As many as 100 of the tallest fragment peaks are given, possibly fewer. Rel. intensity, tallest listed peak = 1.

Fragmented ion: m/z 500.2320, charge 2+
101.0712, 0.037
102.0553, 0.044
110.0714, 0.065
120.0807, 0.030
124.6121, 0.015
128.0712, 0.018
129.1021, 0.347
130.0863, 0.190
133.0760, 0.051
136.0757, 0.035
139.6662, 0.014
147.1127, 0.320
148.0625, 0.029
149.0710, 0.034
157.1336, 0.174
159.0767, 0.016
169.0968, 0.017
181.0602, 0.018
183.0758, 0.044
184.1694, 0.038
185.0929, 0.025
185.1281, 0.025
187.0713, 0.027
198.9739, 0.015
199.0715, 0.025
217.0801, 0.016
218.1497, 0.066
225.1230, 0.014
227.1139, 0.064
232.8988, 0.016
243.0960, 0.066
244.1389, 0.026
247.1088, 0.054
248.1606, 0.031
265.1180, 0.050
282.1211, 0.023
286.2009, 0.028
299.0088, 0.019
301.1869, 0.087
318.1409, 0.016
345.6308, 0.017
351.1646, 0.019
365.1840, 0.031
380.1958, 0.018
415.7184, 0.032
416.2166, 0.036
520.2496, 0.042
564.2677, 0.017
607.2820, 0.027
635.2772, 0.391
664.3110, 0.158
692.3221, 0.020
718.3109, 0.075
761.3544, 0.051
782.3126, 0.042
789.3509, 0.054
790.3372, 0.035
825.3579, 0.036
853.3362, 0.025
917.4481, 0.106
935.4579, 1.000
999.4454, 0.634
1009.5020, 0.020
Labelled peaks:
* 102.0553 = immonium E
* 120.0807 = immonium F
* 129.1021 = y1-18
* 130.0863 = y1-17
* 147.1127 = y1
* 218.1497 = y2
* 227.1139 = b2-17
* 244.1389 = b2
* 301.1869 = y3-64
* 318.1409 = b5^2
* 365.1840 = y3
* 520.2496 = b4
* 607.2820 = a5
* 635.2772 = b5
* 692.3221 = y6-64
* 718.3109 = b6-64
* 782.3126 = b6
* 789.3509 = b7-64
* 825.3579 = a7
* 853.3362 = b7
Top candidate: SRFEDM[Oxidation]AK - 0.99
Modifications: oxidation on M6
Matched intensity: 38%
Backbone bonds with an ion: 5 of 7
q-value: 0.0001
Source protein: High mobility group box 3a (hmgb3a, F1QGP8)
Order taken from the database: S1-R2, F3-E4

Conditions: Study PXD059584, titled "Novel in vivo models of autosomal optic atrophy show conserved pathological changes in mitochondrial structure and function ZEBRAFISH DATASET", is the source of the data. Sampled organism(s): Danio rerio. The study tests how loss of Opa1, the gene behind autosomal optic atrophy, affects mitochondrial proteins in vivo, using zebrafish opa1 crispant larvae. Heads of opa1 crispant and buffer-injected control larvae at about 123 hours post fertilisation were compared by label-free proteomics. Conditions of this sample: material: larval heads. The proteins had been digested by trypsin. The data come from Q Exactive. Where isotope peaks gave a fragment's charge, it was converted to its singly charged m/z.